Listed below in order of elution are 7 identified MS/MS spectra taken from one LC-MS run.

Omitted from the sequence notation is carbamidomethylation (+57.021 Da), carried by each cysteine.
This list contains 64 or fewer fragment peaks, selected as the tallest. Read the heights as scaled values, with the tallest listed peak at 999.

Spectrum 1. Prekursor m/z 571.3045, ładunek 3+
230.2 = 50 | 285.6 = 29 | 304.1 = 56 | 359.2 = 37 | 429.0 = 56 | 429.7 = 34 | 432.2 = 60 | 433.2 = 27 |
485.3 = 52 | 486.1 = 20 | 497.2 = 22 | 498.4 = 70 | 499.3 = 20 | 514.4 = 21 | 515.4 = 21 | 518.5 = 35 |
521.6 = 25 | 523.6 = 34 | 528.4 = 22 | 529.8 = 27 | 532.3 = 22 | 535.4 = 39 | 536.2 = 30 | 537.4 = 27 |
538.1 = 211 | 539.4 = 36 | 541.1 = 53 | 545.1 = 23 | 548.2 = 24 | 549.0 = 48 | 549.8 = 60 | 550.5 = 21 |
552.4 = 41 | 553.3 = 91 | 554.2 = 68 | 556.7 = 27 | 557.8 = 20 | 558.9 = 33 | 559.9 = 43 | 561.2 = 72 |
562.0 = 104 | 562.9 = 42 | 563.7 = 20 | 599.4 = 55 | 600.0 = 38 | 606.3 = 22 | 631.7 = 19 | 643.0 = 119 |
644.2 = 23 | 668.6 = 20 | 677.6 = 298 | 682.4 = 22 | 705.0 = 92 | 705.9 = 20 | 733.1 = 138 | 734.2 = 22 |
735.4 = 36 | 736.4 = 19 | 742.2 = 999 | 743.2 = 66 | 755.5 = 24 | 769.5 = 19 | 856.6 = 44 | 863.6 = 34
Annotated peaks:
755.5 y6+
677.6 y12++
742.2 y13++
230.2 b2+
359.2 b3+
515.4 b5+
705.0 b13++
553.3 y4-NH3+
733.1 y13-H2O++
Top candidate: TKEGVVEITGKHEER
Confidence: confident, 99%

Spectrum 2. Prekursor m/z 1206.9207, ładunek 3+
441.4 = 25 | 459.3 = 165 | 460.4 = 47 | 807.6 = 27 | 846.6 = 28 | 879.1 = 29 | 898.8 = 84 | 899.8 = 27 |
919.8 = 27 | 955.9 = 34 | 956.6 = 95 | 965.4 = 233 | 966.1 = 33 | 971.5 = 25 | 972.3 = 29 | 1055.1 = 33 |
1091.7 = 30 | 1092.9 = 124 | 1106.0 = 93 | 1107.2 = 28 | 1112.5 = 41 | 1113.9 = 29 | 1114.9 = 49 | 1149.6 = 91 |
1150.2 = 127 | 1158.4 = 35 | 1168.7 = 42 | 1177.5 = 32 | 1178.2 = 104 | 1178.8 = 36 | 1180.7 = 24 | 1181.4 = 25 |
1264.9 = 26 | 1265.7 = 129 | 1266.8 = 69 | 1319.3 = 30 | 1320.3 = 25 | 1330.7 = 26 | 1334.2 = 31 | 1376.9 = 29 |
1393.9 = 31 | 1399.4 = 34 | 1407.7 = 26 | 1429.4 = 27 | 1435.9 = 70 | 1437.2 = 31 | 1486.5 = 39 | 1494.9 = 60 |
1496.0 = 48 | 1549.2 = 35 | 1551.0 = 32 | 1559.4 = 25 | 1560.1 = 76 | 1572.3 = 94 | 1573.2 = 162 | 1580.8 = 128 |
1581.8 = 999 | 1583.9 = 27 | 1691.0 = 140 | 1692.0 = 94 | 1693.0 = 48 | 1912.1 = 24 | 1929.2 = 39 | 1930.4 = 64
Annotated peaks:
459.3 y5+
1168.7 y11+
1265.7 y12+
1393.9 y13+
1691.0 y16+
972.3 y18++
1092.9 y20++
1150.2 y21++
1264.9 y23++
1559.4 y28++
1091.7 b10+
1435.9 b13+
1929.2 b17+
1113.9 b20++
1319.3 b23++
1580.8 b28++
441.4 y5-H2O+
898.8 b16-H2O++
965.4 b17++ or y10-NH3+
460.4 y5+ iso1
1266.8 y12+ iso1
1692.0 y16+ iso1
Top candidate: GDNQSPIELHTKDIKHDPSLQPWSASYDPGSAK
Confidence: probable, 90%

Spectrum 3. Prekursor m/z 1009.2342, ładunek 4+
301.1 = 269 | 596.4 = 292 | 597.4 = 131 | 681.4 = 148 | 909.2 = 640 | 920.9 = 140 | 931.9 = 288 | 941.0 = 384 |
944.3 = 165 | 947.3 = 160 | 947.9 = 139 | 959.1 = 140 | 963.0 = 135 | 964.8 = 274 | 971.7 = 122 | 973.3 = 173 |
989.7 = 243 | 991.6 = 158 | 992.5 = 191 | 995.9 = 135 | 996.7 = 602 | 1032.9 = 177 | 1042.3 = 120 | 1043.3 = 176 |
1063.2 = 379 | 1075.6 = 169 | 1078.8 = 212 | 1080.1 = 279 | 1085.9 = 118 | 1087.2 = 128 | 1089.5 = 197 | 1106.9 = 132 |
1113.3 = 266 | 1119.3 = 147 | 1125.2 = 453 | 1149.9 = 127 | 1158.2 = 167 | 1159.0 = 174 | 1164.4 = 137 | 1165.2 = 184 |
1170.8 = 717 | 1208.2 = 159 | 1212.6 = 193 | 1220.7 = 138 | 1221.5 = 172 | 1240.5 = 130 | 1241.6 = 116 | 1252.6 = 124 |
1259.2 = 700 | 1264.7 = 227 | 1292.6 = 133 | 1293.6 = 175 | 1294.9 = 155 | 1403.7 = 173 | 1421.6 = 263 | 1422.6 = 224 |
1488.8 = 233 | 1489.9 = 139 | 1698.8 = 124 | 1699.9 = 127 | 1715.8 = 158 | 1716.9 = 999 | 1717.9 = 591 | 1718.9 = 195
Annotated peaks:
681.4 y5+
1089.5 y19++
909.2 y24+++
947.3 y25+++
1208.2 y32+++
1087.2 b19++
1165.2 b21++
1292.6 b11-H2O+
1293.6 b11-NH3+
Top candidate: QFHLHWGSSDDHGSEHTVDGVKYAAELHLVHWNPK
Confidence: probable, 90%

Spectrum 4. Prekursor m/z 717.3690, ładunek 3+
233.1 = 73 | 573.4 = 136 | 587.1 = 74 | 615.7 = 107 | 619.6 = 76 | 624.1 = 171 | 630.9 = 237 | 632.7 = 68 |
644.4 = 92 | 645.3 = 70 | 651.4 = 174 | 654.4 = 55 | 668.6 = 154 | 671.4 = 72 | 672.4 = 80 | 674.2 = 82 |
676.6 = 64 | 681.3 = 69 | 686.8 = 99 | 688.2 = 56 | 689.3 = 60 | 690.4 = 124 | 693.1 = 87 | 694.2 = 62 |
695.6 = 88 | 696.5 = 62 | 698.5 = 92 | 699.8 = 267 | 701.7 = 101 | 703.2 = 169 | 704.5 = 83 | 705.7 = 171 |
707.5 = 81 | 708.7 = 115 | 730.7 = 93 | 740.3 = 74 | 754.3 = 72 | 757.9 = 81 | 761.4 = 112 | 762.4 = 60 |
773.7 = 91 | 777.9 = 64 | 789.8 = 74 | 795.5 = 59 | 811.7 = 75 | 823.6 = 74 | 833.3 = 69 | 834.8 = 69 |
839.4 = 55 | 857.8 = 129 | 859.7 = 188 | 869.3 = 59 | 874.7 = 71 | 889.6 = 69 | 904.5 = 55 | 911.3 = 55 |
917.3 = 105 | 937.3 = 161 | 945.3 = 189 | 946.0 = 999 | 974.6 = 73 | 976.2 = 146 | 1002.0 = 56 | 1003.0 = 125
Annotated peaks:
573.4 y6+
644.4 y7+
904.5 y9+
730.7 y14++
859.7 y16++
917.3 y17++
946.0 y18++
1002.0 y19++
668.6 y19+++
624.1 b11++
689.3 b12++
874.7 b16++
Top candidate: FLGDEETVRKAMEAVAAQGK
Confidence: confident, 99%

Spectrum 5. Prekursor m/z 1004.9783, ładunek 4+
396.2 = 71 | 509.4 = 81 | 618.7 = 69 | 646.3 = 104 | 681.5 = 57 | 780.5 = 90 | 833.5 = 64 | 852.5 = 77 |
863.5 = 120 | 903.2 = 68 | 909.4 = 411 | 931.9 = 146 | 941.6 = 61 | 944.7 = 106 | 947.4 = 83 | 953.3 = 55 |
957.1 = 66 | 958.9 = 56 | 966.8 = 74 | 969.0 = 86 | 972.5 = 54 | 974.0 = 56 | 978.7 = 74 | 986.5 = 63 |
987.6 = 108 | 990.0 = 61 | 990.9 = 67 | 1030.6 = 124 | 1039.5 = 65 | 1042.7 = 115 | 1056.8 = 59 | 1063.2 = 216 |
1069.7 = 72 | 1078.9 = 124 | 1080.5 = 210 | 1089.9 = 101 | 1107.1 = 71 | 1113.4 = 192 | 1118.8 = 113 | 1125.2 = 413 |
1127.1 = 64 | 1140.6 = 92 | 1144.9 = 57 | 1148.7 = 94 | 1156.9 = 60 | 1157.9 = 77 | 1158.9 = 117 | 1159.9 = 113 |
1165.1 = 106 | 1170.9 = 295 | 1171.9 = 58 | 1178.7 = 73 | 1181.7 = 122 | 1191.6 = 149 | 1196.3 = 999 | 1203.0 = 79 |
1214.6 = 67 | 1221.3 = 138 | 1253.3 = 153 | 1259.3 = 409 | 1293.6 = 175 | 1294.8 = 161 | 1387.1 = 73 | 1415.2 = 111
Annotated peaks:
681.5 y5+
780.5 y6+
1030.6 y8+
931.9 y16++
1157.9 y20++
863.5 y23+++
947.4 y25+++
396.2 b3+
509.4 b4+
646.3 b5+
1178.7 b10+
1293.6 b11+
852.5 b15++
1078.9 b19++
1107.1 b20++
1158.9 b31+++
1294.8 b11+ iso1
Top candidate: [-17.0265]-QFHLHWGSSDDHGSEHTVDGVKYAAELHLVHWNPK
Confidence: confident, 98%

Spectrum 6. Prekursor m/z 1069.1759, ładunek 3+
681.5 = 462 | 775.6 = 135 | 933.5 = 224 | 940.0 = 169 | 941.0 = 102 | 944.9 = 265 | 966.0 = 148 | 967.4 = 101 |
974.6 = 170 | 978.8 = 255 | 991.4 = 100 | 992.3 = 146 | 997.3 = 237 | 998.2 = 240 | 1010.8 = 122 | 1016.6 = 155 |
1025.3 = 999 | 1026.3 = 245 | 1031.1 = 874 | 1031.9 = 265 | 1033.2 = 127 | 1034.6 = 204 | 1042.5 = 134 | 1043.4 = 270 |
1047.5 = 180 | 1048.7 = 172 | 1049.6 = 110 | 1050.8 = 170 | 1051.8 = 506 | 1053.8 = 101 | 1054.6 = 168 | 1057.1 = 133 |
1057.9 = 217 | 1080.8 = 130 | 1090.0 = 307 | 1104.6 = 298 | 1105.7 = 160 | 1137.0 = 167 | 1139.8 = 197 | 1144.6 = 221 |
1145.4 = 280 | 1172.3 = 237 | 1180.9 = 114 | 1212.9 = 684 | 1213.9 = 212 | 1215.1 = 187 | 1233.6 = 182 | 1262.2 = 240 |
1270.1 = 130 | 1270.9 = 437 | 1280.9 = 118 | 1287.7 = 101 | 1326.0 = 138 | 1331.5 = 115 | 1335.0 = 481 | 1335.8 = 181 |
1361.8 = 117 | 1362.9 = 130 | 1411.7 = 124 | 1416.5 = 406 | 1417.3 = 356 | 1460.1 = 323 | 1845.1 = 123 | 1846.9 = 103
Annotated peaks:
775.6 y7+
933.5 y9+
1047.5 y10+
1104.6 y11+
1233.6 y12+
1361.8 y13+
681.5 y13++
940.0 y17++
1025.3 y19++
1090.0 y20++
1212.9 y22++
1270.1 y23++
1335.0 y24++
1416.5 y25++
1031.1 y28+++
1051.8 b18++
1137.0 b20++
1331.5 b24++
1460.1 b27++
1042.5 b18-H2O++
1105.7 y11+ iso1
Top candidate: DTGTYEDFVEGLRVFDKEGNGTVMGAELR
Confidence: confident, 99%

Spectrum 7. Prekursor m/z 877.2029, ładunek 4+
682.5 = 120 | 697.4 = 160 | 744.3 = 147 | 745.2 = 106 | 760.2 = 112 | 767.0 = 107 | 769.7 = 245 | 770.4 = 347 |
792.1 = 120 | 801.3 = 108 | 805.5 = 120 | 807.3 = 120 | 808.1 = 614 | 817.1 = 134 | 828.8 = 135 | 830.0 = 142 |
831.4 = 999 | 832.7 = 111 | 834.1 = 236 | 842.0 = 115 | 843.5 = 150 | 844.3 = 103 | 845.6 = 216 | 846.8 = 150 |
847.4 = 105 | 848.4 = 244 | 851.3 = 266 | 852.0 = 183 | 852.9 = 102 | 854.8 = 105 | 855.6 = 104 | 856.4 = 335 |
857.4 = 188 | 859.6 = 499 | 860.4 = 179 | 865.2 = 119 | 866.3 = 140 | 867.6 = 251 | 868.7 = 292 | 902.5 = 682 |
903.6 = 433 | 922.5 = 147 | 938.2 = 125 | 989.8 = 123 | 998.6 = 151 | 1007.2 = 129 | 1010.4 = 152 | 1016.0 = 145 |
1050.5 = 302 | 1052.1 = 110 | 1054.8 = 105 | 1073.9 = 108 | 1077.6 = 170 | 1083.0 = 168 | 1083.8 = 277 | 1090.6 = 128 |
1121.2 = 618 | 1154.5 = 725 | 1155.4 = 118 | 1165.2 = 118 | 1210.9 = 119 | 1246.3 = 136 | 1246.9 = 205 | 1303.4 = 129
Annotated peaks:
845.6 y7+
902.5 y8+
843.5 y16++
1010.4 b18++
1154.5 b21++
1246.3 b23++
831.4 b23+++ or b15++
1210.9 y23++ or b22++
903.6 y8+ iso1
Top candidate: NLDKEYLPIGGLAEFCKASAELALGENNEVLK
Confidence: probable, 90%

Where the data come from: The sample was sourced from Mus musculus. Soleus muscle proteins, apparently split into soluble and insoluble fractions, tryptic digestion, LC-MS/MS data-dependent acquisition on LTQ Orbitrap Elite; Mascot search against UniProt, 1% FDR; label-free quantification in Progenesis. Sample conditions: strain: C57BL/6J; material: soleus muscle; treatment: hypergravity. The digest was prepared with trypsin. For these measurements the instrument was LTQ Orbitrap Elite. Low-resolution MS/MS; allow 0.5 m/z on fragment masses.